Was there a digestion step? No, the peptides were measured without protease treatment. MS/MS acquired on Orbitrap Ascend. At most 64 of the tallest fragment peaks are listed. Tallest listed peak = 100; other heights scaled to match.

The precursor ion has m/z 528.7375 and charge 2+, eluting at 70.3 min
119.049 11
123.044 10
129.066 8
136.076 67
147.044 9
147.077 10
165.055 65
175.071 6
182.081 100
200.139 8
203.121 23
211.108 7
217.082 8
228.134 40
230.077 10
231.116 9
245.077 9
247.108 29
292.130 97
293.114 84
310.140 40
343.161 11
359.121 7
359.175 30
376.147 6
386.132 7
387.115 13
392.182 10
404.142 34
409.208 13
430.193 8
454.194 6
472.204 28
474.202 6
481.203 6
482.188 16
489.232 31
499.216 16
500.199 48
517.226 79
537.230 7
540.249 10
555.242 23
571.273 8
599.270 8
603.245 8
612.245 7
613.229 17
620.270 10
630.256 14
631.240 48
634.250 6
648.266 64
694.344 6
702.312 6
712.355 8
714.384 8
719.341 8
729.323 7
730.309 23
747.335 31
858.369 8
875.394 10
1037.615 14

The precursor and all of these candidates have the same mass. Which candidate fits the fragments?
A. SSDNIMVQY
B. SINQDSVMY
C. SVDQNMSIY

SSDNIMVQY, option A. Compare the matched b and y ions: 10 for A, 3 for B and 3 for C.

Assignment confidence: 99%
Assigned peaks: y1 at 182.081, y2-H2O at 292.130, y2-NH3 at 293.114, b5 at 517.226, Imm-Y at 136.076, b6 at 648.266, b5-NH3 at 500.199, b6-NH3 at 631.240, internal NI at 228.134, y2 at 310.140, b4 at 404.142, a5 at 489.232, b7 at 747.335, internal NIM at 359.175, b7-NH3 at 730.309, internal MV-CO at 203.121, b5-H2O at 499.216, b6-H2O at 630.256, b4-NH3 at 387.115, y3 at 409.208, internal DNI at 343.161, y3-NH3 at 392.182, internal DN at 230.077, y4 at 540.249, b8 at 875.394, a6 at 620.270, a2 at 147.077, internal MV at 231.116, a7 at 719.341, internal SDNI at 430.193, internal NI-CO at 200.139, b8-NH3 at 858.369, b4-H2O at 386.132, b7-H2O at 729.323, internal DNIM at 474.202, b2 at 175.071, a4 at 376.147